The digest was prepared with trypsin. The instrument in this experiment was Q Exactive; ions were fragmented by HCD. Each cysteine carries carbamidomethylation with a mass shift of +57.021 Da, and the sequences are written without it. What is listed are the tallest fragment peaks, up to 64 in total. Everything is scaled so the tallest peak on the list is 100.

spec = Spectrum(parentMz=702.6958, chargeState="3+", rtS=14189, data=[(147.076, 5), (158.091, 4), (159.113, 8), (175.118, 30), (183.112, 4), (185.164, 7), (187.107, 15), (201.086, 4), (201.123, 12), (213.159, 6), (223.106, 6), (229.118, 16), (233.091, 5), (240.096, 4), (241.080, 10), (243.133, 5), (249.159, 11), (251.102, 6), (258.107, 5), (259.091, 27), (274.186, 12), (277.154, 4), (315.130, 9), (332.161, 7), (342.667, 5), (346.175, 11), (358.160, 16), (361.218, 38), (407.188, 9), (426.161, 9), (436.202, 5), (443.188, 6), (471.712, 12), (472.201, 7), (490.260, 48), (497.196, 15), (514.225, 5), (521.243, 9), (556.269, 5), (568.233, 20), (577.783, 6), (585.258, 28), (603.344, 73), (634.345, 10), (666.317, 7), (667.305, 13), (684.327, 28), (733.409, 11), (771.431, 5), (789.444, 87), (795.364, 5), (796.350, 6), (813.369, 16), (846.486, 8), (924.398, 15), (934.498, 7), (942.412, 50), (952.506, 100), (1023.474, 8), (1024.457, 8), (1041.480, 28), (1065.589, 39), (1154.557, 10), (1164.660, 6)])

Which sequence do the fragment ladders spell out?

The precursor, m/z 702.6958 with charge state 3+, has neutral mass 2105.066 Da.

Take water plus a proton (19.018) as the start and read the y series from the C-terminus:
y1 175.118: +156.100 = R
y2 274.186: +99.068 = V
y3 361.218: +87.032 = S
y4 490.260: +129.042 = E
y5 603.344: +113.084 = L/I
y7 789.444: +186.100 = a gap that could be S + V
y8 952.506: +163.062 = Y
y9 1065.589: +113.083 = L/I
y10 1164.660: +99.071 = V
What is left from the last y ion to MH+: 941.41 = an unresolved gap

Stepping through the b ions from the N-terminus, beginning from a proton (1.007):
b(n) 315.130: +314.123 = a gap that could be Q + W
b(n) 443.188: +128.058 = Q
b(n) 514.225: +71.037 = A
b(n) 585.258: +71.033 = A
b(n) 684.327: +99.069 = V
b(n) 813.369: +129.042 = E
b(n) 942.412: +129.043 = E
b(n) 1041.480: +99.068 = V
b(n) 1154.557: +113.077 = L/I

That gives [gap 314.123]QAAVEEVLY[gap 186.100]LESVR; these steps do not settle the rest. Read L as L or I.

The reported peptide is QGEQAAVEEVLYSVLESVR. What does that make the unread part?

314.123: QGE, 314.123 by calculation
186.100: SV, 186.100 by calculation
Total: 2105.064 Da calculated, 2105.066 Da from the precursor.

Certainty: confident, 98%
Fragment assignments: 158.09 is a2 | 159.11 is internal SV-CO | 175.12 is y1 | 185.16 is internal VL-CO | 187.11 is internal SV | 201.12 is internal VE-CO | 213.16 is internal VL | 223.11 is internal YS-CO | 229.12 is internal VE | 233.09 is internal YS-H2O | 240.10 is internal EQ-H2O | 241.08 is internal EE-H2O | 243.13 is internal LE | 249.16 is internal LY-CO | 251.10 is internal YS | 258.11 is internal EQ | 259.09 is internal EE | 274.19 is y2 | 277.15 is internal LY | 315.13 is b3 | 358.16 is internal VEE | 361.22 is y3 | 426.16 is b4-NH3 | 443.19 is b4 | 490.26 is y4 | 497.20 is b5-NH3 | 514.23 is b5 | 568.23 is b6-NH3 | 585.26 is b6 | 603.34 is y5 | 666.32 is b7-H2O | 667.31 is b7-NH3 | 684.33 is b7 | 771.43 is y7-H2O | 789.44 is y7 | 795.36 is b8-H2O | 796.35 is b8-NH3 | 813.37 is b8 | 924.40 is b9-H2O | 934.50 is y8-H2O | 942.41 is b9 | 952.51 is y8 | 1023.47 is b10-H2O | 1024.46 is b10-NH3 | 1041.48 is b10 | 1065.59 is y9 | 1154.56 is b11 | 1164.66 is y10